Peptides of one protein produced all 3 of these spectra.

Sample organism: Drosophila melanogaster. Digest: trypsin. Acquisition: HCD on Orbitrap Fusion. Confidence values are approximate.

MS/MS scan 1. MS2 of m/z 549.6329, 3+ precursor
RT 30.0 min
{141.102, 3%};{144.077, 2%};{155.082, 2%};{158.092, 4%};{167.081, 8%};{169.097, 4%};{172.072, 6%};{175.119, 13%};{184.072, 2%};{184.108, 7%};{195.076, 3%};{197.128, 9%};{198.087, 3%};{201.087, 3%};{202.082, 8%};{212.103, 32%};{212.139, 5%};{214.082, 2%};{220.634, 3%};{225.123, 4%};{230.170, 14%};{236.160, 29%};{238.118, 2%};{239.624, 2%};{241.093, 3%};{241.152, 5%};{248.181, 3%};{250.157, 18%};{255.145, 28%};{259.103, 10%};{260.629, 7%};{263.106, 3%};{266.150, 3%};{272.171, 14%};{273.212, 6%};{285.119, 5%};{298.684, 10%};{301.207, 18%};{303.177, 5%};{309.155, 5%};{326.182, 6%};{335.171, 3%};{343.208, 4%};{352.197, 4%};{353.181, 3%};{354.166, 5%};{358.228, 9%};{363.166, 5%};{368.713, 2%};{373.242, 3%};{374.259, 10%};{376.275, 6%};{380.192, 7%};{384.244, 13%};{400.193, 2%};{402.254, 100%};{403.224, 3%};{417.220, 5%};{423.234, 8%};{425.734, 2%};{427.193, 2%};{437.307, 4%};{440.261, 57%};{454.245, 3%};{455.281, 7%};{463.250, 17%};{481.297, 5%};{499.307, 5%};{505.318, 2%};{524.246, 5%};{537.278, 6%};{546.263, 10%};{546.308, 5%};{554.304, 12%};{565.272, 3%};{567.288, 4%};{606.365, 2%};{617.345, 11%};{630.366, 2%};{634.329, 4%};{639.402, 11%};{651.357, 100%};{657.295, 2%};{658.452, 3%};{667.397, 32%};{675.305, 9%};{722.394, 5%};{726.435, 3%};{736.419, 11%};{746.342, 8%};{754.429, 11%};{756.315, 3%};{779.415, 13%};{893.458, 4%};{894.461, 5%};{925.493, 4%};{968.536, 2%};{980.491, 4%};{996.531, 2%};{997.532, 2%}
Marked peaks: 175.12 -> y(1) +R | 272.17 -> y(2) +P | 343.21 -> y(3) +A | 440.26 -> y(4) +P | 220.63 -> y(4)(2+) | 554.30 -> y(5) +N | 651.36 -> y(6) +P | 326.18 -> y(6)(2+) | 722.39 -> y(7) +A | 779.42 -> y(8) +G | 893.46 -> y(9) +N | 980.49 -> y(10) +S | 301.21 -> b(1) +[TMT6plex]-A | 402.25 -> b(2) +T | 499.31 -> b(3) +P | 667.40 -> b(5) +PA | 754.43 -> b(6) +S | 925.49 -> b(8) +NG | 996.53 -> b(9) +A | 158.09 -> y(1)-NH3 | 255.15 -> y(2)-NH3 | 423.23 -> y(4)-NH3 | 537.28 -> y(5)-NH3 | 634.33 -> y(6)-NH3 | 384.24 -> b(2)-H2O | 481.30 -> b(3)-H2O | 736.42 -> b(6)-H2O | 273.21 -> a(1) | 374.26 -> a(2) | 639.40 -> a(5) | 726.44 -> a(6) | 968.54 -> a(9) | 141.10 -> internal PA-CO | 144.08 -> internal NG-CO | 169.10 -> internal PA | 172.07 -> internal NG | 184.07 -> internal SN-H2O | 184.11 -> internal PN-CO | 202.08 -> internal SN | 212.10 -> internal PN | 241.09 -> internal SNG-H2O | 259.10 -> internal SNG | 266.15 -> internal PPA | 309.16 -> internal PNP | 353.18 -> internal PPAS | 380.19 -> internal APNP | 427.19 -> internal PASNG | 524.25 -> internal PPASNG | 230.17 -> intact tag | 894.46 -> y(9) 13C | 997.53 -> b(9) 13C
Rank 1: [TMT6plex]-ATPPASNGAPNPAPR, 0.99

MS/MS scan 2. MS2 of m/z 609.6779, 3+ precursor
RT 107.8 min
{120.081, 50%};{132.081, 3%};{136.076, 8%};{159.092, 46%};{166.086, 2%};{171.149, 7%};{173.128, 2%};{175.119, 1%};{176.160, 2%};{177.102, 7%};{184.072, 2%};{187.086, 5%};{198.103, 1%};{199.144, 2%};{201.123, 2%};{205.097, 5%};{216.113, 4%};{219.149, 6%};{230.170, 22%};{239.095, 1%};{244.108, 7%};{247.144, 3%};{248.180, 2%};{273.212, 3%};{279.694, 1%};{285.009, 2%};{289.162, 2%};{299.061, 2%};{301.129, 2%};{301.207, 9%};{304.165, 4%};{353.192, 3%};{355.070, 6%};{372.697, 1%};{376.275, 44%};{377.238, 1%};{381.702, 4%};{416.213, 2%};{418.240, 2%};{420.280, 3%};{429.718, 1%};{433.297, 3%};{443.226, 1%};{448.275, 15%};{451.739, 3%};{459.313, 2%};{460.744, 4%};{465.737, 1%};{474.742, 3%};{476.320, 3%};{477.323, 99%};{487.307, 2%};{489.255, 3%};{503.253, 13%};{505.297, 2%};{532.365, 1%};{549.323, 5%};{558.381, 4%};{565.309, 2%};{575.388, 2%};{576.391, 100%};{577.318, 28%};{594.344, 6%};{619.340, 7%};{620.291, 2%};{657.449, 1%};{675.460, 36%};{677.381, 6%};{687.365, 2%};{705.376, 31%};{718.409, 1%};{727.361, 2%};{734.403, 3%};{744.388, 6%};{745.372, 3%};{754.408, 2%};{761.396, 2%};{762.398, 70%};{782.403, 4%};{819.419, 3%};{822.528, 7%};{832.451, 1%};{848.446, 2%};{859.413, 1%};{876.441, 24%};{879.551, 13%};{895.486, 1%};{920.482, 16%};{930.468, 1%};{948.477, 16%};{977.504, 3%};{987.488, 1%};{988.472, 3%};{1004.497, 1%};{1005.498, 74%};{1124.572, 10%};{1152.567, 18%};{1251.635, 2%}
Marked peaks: 376.28 -> y(1) +K[TMT6plex] | 477.32 -> y(2) +T | 576.39 -> y(3) +V | 675.46 -> y(4) +V | 822.53 -> y(5) +F | 879.55 -> y(6) +G | 301.21 -> b(1) +[TMT6plex]-A | 448.28 -> b(2) +F | 577.32 -> b(3) +E | 705.38 -> b(4) +Q | 762.40 -> b(5) +G | 948.48 -> b(6) +W | 1005.50 -> b(7) +G | 1152.57 -> b(8) +F | 1251.64 -> b(9) +V | 459.31 -> y(2)-H2O | 558.38 -> y(3)-H2O | 279.69 -> y(3)-H2O(2+) | 657.45 -> y(4)-H2O | 687.37 -> b(4)-H2O | 744.39 -> b(5)-H2O | 745.37 -> b(5)-NH3 | 930.47 -> b(6)-H2O | 987.49 -> b(7)-H2O | 988.47 -> b(7)-NH3 | 273.21 -> a(1) | 420.28 -> a(2) | 549.32 -> a(3) | 677.38 -> a(4) | 734.40 -> a(5) | 920.48 -> a(6) | 977.50 -> a(7) | 1124.57 -> a(8) | 171.15 -> internal VV-CO | 173.13 -> internal VT-CO | 177.10 -> internal GF-CO | 199.14 -> internal VV | 201.12 -> internal VT | 205.10 -> internal GF | 216.11 -> internal GW-CO | 219.15 -> internal FV-CO | 244.11 -> internal GW | 247.14 -> internal FV | 301.13 -> internal GWG | 304.17 -> internal GFV | 120.08 -> immonium F | 159.09 -> immonium W | 230.17 -> intact tag
Rank 1: [TMT6plex]-AFEQGWGFVVTK[TMT6plex], 0.99

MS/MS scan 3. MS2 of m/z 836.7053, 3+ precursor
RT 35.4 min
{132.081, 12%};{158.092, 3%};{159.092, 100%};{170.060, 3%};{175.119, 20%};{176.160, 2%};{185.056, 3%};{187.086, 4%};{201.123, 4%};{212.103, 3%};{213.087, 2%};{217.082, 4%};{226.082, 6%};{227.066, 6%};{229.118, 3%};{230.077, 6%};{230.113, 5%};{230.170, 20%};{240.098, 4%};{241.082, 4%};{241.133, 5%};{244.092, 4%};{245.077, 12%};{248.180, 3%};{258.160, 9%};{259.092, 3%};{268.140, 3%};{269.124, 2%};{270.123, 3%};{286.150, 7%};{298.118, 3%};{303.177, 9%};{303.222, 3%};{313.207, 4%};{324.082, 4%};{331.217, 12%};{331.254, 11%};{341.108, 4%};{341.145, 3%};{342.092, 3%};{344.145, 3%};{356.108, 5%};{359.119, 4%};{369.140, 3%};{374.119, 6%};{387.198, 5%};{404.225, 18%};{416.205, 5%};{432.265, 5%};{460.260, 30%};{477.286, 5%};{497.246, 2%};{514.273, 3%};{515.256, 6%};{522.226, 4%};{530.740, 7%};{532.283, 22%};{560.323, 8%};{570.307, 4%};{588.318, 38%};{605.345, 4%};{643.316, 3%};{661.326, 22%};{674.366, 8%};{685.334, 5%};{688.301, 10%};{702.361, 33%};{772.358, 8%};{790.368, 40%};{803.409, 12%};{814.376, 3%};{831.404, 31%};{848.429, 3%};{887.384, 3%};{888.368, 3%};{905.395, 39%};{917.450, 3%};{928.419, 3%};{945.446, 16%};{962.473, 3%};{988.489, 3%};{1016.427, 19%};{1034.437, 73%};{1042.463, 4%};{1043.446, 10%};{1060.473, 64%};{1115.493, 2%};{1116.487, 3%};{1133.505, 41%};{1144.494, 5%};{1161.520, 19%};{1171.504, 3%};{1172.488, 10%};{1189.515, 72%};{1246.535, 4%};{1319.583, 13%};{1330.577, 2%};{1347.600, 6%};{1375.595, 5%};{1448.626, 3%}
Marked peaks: 175.12 -> y(1) +R | 303.18 -> y(2) +Q | 404.23 -> y(3) +T | 532.28 -> y(4) +Q | 661.33 -> y(5) +E | 790.37 -> y(6) +E | 905.40 -> y(7) +D | 1034.44 -> y(8) +E | 1133.51 -> y(9) +V | 1319.58 -> y(10) +W | 1448.63 -> y(11) +E | 331.22 -> b(1) +[TMT6plex]-T | 460.26 -> b(2) +E | 588.32 -> b(3) +Q | 702.36 -> b(4) +N | 831.40 -> b(5) +E | 945.45 -> b(6) +N | 1060.47 -> b(7) +D | 1189.52 -> b(8) +E | 1375.60 -> b(9) +W | 158.09 -> y(1)-NH3 | 286.15 -> y(2)-NH3 | 387.20 -> y(3)-NH3 | 514.27 -> y(4)-H2O | 515.26 -> y(4)-NH3 | 643.32 -> y(5)-H2O | 772.36 -> y(6)-H2O | 887.38 -> y(7)-H2O | 888.37 -> y(7)-NH3 | 1016.43 -> y(8)-H2O | 1115.49 -> y(9)-H2O | 1116.49 -> y(9)-NH3 | 570.31 -> b(3)-H2O | 685.33 -> b(4)-NH3 | 814.38 -> b(5)-NH3 | 928.42 -> b(6)-NH3 | 1042.46 -> b(7)-H2O | 1043.45 -> b(7)-NH3 | 1171.50 -> b(8)-H2O | 1172.49 -> b(8)-NH3 | 303.22 -> a(1) | 432.27 -> a(2) | 560.32 -> a(3) | 674.37 -> a(4) | 803.41 -> a(5) | 917.45 -> a(6) | 1161.52 -> a(8) | 1347.60 -> a(9) | 201.12 -> internal VE-CO | 212.10 -> internal QT-H2O | 217.08 -> internal DE-CO | 226.08 -> internal NE-H2O | 227.07 -> internal DE-H2O | 229.12 -> internal VE | 230.08 -> internal ND | 230.11 -> internal QT | 241.08 -> internal EE-H2O | 244.09 -> internal NE | 245.08 -> internal DE | 259.09 -> internal EE | 341.11 -> internal END-H2O | 344.15 -> internal VED | 356.11 -> internal EDE-H2O | 359.12 -> internal END | 374.12 -> internal EDE | 159.09 -> immonium W | 230.17 -> intact tag
Rank 1: [TMT6plex]-TEQNENDEWVEDEEQTQR, 0.99

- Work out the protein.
  Dihydropyrimidine dehydrogenase [NADP(+)] (su(r), Q4TWT4).

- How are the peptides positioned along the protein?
  TEQNENDEWVEDEEQTQR (410-427), AFEQGWGFVVTK (558-569), ATPPASNGAPNPAPR (906-920).

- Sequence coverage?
  covered=45; length=1031 residues; coverage=4%